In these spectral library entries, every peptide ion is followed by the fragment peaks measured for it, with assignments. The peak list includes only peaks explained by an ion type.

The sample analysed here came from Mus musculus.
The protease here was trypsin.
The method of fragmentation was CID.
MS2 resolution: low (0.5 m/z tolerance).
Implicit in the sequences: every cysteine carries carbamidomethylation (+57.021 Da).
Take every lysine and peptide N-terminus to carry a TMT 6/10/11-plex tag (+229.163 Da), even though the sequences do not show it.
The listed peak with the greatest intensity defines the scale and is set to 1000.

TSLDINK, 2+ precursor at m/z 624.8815
	603.2 / 1000 = y_3
	646.2 / 820 = b_4
	616.0 / 805 = p-H2O 2+
	490.2 / 158 = y_2
	918.4 / 156 = y_6
	718.4 / 146 = y_4
	759.3 / 110 = b_5
	376.2 / 97 = y_1
	531.2 / 96 = b_3
	831.3 / 86 = y_5
	647.4 / 83 = b_4 isotope
	873.3 / 71 = b_6
	604.3 / 68 = y_3 isotope
	418.2 / 63 = b_2
	503.2 / 34 = a_3
	874.1 / 24 = b_6 isotope
Confidence: 99%